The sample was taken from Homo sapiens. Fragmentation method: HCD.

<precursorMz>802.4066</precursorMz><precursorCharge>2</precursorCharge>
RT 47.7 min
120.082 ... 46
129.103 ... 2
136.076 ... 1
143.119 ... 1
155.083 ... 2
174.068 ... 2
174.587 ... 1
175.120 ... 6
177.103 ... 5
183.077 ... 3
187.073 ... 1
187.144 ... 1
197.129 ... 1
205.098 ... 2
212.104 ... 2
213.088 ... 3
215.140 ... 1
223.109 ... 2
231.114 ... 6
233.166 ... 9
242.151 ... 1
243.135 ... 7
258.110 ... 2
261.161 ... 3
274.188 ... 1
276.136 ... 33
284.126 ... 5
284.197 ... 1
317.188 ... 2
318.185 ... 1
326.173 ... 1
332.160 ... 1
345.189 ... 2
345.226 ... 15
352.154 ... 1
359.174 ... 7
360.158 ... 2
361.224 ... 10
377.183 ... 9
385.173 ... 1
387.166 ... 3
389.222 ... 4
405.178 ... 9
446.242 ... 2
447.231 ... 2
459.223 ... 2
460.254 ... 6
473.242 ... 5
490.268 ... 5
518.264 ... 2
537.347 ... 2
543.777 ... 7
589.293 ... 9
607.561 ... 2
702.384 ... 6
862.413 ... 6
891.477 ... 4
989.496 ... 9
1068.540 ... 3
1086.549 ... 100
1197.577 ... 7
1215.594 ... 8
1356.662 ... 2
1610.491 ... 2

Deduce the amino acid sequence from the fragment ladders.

The neutral mass calculated from the precursor m/z 802.4066 and charge 2+ is 1602.799 Da.

Starting from water plus a proton (19.018), the y series reads from the C-terminus:
y1 175.120: +156.102 = R
y2 274.188: +99.068 = V
y3 345.226: +71.038 = A
y4 460.254: +115.028 = D
y5 589.293: +129.039 = E
y6 702.384: +113.091 = L/I
y ion 989.496: +287.112 = tentatively T + W, order unknown
y ion 1086.549: +97.053 = P
y ion 1215.594: +129.045 = E
Between the last y ion and the whole peptide (MH+): 388.21 = an unread stretch

The b series is read from the N-terminus and starts from a proton (1.007):
b ion 276.136: +275.129 = tentatively F + Q, or K + M(+15.99), order unknown
b ion 389.222: +113.086 = L/I
b ion 518.264: +129.042 = E

Together the steps give {275.129}LEP{287.112}LEDAVR, with each open stretch written as its mass. I and L are not distinguished.

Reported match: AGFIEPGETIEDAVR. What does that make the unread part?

275.129 = AGF (calculated 275.127)
287.112 = GET (calculated 287.112)
Peptide mass: 1602.789 Da (calculated).

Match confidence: confident, 99%
Labelled peaks: {"y10": 1086.549, "F immonium": 120.082, "b3": 276.136, "y3": 345.226, "a4": 361.224, "int. FI-CO": 233.166, "y9": 989.496, "y5": 589.293, "y11": 1215.594, "y10 2+": 543.777, "y11-H2O": 1197.577, "int. IE": 243.135, "y1": 175.120, "y6": 702.384, "y4": 460.254, "a5": 490.268, "int. GF-CO": 177.103, "int. EPG": 284.126, "b4": 389.222, "int. FI": 261.161, "y10-H2O": 1068.540, "b5": 518.264, "int. GF": 205.098, "int. PG": 155.083, "y2": 274.188, "int. PGET": 385.173, "int. GFI": 318.185, "int. TI": 215.140, "int. GE": 187.073, "int. TI-H2O": 197.129, "int. TI-CO": 187.144}